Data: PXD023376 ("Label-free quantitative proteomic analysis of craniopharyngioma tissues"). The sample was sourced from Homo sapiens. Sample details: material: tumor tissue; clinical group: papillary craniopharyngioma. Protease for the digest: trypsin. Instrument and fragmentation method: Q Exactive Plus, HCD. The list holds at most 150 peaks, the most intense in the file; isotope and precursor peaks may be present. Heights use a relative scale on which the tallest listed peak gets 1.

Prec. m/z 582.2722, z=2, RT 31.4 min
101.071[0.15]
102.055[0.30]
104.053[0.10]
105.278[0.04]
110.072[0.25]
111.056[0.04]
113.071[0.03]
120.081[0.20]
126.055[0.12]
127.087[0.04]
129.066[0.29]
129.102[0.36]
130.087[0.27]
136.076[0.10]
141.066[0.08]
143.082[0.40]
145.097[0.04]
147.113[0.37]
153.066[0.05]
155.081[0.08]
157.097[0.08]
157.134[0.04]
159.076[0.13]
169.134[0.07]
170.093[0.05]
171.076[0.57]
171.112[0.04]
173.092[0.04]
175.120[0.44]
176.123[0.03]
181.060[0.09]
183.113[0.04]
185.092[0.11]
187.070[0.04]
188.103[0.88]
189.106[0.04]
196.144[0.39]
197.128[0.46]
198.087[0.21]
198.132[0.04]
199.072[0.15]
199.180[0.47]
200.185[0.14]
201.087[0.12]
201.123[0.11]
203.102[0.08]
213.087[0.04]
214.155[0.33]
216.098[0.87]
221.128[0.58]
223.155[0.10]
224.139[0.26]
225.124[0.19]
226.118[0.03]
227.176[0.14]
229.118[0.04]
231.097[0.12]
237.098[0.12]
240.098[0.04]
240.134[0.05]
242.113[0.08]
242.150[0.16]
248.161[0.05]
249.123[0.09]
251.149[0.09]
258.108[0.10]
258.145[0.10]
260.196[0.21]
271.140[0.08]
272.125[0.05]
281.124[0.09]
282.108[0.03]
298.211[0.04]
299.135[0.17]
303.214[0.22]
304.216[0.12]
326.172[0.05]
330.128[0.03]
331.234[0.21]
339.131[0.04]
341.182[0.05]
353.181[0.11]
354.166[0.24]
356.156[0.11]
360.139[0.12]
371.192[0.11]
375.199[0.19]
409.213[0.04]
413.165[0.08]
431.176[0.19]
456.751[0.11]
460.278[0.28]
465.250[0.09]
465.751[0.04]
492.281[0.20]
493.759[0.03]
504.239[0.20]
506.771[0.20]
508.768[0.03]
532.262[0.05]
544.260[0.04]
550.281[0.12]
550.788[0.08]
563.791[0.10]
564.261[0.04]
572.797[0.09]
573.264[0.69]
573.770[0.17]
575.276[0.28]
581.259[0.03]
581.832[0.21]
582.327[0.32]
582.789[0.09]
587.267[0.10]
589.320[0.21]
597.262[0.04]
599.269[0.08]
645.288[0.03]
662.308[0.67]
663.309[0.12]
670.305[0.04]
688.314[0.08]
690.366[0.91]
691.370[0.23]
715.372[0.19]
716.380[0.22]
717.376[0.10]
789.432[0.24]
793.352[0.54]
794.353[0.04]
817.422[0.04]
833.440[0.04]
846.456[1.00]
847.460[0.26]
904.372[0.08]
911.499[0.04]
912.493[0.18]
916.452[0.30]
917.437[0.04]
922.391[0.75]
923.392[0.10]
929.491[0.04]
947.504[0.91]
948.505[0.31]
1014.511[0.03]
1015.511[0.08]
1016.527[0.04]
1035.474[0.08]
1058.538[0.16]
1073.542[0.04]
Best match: QLEMSAEAER [confident]
Calculated monoisotopic mass: 1162.5288 Da; Precursor error: +0.9 ppm; Backbone bonds with an ion: 8 of 9; Measured neutral mass: 1162.530 Da; Order not fixed by the main ion series: A8-E9
Labelled peaks:
- a1, 101.071
- imm E, 102.055
- imm M, 104.053
- y1, 175.120
- y1 13C, 176.123
- a2, 214.155
- b2-H2O, 224.139
- b2-NH3, 225.124
- b2, 242.150
- int AEA, 272.125
- int EAE, 330.128
- b3-H2O, 353.181
- b3-NH3, 354.166
- b3, 371.192
- y3, 375.199
- y4, 504.239
- precursor-H2O²⁺, 573.264
- precursor-H2O²⁺ 13C, 573.770
- y5, 575.276
- y6-NH3, 645.288
- y6, 662.308
- y6 13C, 663.309
- y7, 793.352
- y7 13C, 794.353
- y8-H2O, 904.372
- y8, 922.391
- y8 13C, 923.392
- y9, 1035.474
Probably mixed in: NTTGVTEEALK [z=2] - y1 147.113, b2 216.098, y2 260.196, y3 331.234, y4 460.278, y5 589.320, y6 690.366, y7 789.432, y8 846.456, y9 947.504